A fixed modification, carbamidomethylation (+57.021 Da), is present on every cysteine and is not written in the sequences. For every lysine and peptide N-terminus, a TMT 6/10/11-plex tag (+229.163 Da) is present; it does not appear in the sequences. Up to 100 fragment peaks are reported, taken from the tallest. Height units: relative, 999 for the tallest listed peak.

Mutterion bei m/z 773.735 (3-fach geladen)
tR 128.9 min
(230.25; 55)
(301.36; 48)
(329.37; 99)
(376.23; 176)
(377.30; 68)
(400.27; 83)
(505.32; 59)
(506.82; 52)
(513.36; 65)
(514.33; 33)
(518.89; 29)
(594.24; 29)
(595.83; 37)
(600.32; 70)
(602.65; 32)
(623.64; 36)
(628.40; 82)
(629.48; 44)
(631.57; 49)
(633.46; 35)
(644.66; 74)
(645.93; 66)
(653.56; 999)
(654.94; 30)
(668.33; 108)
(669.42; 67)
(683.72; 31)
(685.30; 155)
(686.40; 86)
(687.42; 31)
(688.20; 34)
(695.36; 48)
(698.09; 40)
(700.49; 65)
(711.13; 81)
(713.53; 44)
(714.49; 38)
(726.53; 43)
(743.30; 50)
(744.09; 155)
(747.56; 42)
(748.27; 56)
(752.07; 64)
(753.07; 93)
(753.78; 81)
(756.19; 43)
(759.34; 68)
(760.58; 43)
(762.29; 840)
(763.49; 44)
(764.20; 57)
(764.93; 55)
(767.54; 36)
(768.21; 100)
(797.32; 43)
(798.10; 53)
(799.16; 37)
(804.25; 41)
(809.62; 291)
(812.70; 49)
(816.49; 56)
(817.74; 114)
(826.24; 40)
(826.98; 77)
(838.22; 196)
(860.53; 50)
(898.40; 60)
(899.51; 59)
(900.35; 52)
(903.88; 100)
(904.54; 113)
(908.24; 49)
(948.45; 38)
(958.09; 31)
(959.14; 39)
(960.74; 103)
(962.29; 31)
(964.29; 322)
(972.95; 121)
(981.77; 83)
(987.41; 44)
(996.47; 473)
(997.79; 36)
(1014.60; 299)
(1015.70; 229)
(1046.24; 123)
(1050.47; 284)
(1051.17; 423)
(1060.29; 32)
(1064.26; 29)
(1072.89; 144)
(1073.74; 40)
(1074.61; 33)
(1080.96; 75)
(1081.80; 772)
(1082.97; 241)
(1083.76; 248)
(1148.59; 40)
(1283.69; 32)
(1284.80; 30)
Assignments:
| m/z | ion |
|---|---|
| 329.37 | b1 |
| 376.23 | y1 |
| 400.27 | b2 |
| 505.32 | y2 |
| 513.36 | b3 |
| 600.32 | b4 |
| 653.56 | y9^2 |
| 668.33 | y3 |
| 711.13 | y10^2 |
| 713.53 | b5 |
| 753.07 | b12-18^2 |
| 762.29 | b12^2 |
| 797.32 | y4 |
| 860.53 | y12^2 |
| 903.88 | y13^2 |
| 948.45 | y5 |
| 960.74 | y14^2 |
| 972.95 | b15^2 |
| 996.47 | y15^2 or b7-18 |
| 1014.60 | b7 |
| 1015.70 | b7 iso1 |
ID: VAISLWDTAGQEEYEK, carrying a sodium ion in place of a proton (+21.982 Da) at an undetermined site - probable
Source protein: Rho-related protein racB (PAPYR_7074, A0ABQ8UFD9) | Neutral mass: 2318.183 Da

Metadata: Source species: Paratrimastix pyriformis. Recorded for this sample: material: cells; tmt channels: differential centrifugation subcellular fractions (LOPIT). Digestion of the proteins employed trypsin. The measurements used Orbitrap Fusion as the mass spectrometer and CID for fragmentation. Fragment m/z values are accurate only to about 0.5.